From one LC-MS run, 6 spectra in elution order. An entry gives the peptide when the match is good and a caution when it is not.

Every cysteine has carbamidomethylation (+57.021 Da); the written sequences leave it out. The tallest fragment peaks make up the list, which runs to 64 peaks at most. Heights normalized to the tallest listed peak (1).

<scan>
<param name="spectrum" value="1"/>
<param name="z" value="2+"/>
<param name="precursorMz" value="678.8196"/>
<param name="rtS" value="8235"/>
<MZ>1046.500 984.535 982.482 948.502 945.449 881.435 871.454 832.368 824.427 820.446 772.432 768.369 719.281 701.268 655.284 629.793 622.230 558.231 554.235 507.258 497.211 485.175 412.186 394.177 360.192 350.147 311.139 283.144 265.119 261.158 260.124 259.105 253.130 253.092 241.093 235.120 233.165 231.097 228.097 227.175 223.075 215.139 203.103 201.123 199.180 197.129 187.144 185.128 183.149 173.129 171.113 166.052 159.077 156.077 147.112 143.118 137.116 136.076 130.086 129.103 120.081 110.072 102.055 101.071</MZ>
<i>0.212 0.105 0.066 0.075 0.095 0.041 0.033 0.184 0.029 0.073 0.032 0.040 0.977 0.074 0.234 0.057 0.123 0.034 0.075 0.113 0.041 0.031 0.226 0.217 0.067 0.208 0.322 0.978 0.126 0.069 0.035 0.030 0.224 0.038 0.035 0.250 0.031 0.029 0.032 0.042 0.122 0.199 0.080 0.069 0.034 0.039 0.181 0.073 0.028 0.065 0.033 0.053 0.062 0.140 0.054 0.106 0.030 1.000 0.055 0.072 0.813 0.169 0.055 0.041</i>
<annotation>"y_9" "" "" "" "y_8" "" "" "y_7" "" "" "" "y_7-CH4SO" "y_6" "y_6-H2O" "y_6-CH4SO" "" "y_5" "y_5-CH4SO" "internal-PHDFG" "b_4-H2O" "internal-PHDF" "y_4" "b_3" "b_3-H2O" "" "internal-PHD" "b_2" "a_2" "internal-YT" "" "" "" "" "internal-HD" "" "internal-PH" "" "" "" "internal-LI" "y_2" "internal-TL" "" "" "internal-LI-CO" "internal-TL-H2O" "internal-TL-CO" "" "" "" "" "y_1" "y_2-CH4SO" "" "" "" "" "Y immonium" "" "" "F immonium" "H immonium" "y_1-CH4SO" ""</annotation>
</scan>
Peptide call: FYTLIPHDFGM(ox)
Confidence: 0.99
Measured neutral mass: 1355.625 Da

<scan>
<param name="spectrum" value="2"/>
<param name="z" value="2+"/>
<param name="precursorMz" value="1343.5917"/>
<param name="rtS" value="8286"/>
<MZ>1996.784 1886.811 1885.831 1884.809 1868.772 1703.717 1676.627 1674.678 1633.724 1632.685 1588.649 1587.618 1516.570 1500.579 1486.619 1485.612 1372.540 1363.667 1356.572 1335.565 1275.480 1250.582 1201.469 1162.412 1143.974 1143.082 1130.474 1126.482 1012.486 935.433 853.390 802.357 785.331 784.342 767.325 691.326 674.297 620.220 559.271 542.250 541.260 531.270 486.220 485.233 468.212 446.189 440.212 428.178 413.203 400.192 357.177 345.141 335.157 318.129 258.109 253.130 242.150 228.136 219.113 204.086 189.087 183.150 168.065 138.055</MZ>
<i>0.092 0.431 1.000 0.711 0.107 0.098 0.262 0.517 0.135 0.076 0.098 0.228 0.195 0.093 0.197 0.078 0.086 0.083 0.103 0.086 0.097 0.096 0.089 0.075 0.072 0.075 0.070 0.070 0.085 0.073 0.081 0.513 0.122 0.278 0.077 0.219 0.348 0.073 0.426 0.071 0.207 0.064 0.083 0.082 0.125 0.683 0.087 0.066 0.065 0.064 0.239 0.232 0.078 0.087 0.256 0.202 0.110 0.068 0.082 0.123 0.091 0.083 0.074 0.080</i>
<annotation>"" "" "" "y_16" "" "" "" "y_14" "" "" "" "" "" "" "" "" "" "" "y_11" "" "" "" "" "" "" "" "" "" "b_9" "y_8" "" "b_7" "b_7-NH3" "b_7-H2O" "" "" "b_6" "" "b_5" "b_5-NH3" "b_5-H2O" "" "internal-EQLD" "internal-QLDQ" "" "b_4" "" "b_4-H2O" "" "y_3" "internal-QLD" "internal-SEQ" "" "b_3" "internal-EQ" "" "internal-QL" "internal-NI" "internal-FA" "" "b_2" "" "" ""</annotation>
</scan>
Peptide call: TSEQLDQPISACCFNHNGNIFAY
Confidence: 0.99
Measured neutral mass: 2685.169 Da

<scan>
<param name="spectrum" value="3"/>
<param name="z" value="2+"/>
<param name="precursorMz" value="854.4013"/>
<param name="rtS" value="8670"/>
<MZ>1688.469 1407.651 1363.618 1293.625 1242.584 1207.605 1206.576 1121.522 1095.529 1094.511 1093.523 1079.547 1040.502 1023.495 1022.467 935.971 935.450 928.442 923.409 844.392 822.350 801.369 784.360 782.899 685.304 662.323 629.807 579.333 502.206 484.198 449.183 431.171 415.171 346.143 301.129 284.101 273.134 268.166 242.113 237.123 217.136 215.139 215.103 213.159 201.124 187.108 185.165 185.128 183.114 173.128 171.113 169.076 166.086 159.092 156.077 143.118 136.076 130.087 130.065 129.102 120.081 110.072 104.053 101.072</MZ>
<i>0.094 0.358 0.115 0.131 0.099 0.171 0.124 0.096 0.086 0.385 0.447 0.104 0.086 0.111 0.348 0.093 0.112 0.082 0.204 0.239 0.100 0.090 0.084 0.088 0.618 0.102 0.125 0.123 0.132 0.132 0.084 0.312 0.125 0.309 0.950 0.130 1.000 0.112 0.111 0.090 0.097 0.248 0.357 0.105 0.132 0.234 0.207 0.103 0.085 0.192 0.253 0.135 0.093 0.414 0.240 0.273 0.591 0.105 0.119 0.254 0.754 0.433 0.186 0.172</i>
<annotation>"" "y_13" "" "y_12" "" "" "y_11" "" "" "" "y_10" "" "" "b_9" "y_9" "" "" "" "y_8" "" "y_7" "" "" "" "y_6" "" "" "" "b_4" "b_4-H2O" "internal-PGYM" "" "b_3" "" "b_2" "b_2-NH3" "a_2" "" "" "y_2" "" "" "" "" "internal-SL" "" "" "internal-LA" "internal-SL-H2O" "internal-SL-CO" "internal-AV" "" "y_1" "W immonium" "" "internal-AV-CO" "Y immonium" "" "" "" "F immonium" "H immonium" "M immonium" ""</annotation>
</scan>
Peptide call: NWNSLAVTHPGYMAF
Confidence: 0.99
Measured neutral mass: 1706.788 Da

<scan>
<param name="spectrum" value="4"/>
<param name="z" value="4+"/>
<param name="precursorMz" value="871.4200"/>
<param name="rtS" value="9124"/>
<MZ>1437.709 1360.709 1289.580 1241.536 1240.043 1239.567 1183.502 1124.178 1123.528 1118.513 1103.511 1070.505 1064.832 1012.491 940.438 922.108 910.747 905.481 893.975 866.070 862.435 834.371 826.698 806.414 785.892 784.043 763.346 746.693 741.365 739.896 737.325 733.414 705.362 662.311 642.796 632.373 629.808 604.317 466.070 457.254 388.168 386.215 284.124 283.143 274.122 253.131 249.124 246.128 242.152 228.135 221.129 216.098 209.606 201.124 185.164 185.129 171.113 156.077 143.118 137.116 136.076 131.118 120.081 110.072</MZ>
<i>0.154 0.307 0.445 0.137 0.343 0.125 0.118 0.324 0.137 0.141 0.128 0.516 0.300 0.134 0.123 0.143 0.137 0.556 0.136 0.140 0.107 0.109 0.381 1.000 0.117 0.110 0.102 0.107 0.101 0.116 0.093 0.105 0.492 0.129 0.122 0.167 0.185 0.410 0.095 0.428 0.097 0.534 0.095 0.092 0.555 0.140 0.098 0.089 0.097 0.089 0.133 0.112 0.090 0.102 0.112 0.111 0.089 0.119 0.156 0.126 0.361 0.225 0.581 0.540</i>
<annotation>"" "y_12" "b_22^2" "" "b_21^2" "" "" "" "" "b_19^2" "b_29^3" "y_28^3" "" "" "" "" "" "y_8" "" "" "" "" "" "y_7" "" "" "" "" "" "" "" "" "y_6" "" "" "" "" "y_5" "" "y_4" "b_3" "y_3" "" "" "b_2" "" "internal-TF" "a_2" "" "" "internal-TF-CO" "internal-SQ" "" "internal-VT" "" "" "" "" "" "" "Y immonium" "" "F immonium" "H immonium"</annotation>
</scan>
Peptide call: ICNSQDPYHETLN(deam)PDSHLIENVVTTFAPNR
Confidence: 0.40
Runners-up: ICNSQ(deam)DPYHETLNPDSHLIENVVTTFAPNR (confidence 0.20); ICNSQDPYHETLNPDSHLIENVVTTFAPNR selected as M+1 (confidence 0.15); ICN(deam)SQDPYHETLNPDSHLIENVVTTFAPNR (confidence 0.10)
Measured neutral mass: 3481.651 Da

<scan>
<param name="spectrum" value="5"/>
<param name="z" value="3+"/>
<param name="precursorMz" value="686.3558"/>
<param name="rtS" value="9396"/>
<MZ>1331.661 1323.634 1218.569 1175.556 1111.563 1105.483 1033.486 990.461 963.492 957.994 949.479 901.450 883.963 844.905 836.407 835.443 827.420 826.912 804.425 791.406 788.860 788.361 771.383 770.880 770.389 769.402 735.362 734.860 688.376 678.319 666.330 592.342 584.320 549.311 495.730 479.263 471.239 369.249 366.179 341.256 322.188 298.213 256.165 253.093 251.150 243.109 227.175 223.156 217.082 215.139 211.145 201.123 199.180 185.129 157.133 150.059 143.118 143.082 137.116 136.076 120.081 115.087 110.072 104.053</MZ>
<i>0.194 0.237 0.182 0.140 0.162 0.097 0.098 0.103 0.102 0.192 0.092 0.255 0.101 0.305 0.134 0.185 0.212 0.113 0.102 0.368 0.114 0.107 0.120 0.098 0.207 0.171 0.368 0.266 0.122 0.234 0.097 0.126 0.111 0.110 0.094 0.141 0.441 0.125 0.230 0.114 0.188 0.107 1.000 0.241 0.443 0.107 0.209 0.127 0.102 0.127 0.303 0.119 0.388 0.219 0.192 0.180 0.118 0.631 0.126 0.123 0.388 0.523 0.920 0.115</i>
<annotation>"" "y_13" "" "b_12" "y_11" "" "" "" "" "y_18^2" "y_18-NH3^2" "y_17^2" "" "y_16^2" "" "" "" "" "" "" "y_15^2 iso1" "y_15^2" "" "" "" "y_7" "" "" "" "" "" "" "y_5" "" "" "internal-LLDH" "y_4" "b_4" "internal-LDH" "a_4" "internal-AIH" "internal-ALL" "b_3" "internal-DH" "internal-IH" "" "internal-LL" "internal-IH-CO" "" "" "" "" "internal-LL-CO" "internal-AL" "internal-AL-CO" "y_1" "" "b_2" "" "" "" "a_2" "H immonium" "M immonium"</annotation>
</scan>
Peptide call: AALLLDHPN(deam)GDGLNAIHLAM
Confidence: 0.98
Measured neutral mass: 2056.046 Da

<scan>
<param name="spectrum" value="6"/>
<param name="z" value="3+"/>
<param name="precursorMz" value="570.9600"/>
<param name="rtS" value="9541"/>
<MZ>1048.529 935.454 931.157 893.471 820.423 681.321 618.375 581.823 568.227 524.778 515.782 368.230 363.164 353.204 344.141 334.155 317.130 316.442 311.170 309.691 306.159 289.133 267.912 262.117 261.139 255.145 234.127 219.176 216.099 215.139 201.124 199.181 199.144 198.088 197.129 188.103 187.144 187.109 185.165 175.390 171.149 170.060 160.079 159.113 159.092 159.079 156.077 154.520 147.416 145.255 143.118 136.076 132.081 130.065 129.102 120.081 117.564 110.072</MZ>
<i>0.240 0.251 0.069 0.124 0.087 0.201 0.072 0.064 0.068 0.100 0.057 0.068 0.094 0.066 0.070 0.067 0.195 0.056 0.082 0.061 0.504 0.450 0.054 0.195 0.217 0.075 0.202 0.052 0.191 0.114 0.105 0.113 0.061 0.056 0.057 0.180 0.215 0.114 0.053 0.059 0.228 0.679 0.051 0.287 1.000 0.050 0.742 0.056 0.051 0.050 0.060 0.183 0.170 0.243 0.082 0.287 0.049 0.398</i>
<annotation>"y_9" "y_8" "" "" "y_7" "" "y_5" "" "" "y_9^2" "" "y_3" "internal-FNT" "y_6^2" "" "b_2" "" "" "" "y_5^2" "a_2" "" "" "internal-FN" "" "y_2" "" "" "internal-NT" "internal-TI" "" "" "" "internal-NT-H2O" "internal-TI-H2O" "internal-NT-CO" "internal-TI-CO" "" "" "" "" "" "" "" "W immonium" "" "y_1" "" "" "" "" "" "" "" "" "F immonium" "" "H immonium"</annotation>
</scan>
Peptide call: WFNTILDDSHLLVH selected as M+1
Confidence: 0.80
Runners-up: WFN(deam)TILDDSHLLVH (confidence 0.10)
Either deamidation, or the instrument picked a heavier isotope.
Measured neutral mass: 1709.858 Da (M+1 peak)

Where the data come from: Sample from Homo sapiens. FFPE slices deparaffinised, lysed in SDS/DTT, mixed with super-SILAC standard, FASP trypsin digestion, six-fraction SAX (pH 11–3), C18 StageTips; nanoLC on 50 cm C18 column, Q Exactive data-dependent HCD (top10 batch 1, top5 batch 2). The sample: material: formalin-fixed paraffin-embedded tumor tissue; clinical group: diffuse large B-cell lymphoma; mixed: patient tumor and super-SILAC cell line standard; extract: tryptic peptides, strong anion exchange fractionation. These are HCD spectra.